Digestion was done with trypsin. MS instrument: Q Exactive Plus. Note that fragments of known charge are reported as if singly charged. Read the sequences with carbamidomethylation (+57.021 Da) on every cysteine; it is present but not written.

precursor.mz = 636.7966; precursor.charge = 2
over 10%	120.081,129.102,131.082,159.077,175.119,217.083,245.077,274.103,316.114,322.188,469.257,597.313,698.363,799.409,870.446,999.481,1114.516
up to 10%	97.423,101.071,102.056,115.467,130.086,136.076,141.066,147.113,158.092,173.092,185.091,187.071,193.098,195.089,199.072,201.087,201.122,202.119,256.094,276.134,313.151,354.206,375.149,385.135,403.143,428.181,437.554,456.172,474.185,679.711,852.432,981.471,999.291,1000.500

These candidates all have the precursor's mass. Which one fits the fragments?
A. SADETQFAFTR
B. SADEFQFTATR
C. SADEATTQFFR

C. Series b and y, matched ions: 7 for A, 7 for B and 13 for C.

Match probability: 99%
Peak labels:
imm Q: 101.071
imm E: 102.056
imm F: 120.081
a2: 131.082
b2-H2O: 141.066
y1-NH3: 158.092
b2: 159.077
int. AT: 173.092
y1: 175.119
int. AD: 187.071
int. EA: 201.087
int. DE-CO: 217.083
int. DE: 245.077
b3-H2O: 256.094
b3: 274.103
int. QF: 276.134
int. ADE: 316.114
y2: 322.188
a4: 375.149
b4-H2O: 385.135
b4: 403.143
b5-H2O: 456.172
y3: 469.257
b5: 474.185
y4: 597.313
y5: 698.363
y6: 799.409
y7-H2O: 852.432
y7: 870.446
y8-H2O: 981.471
y8: 999.481
y9: 1114.516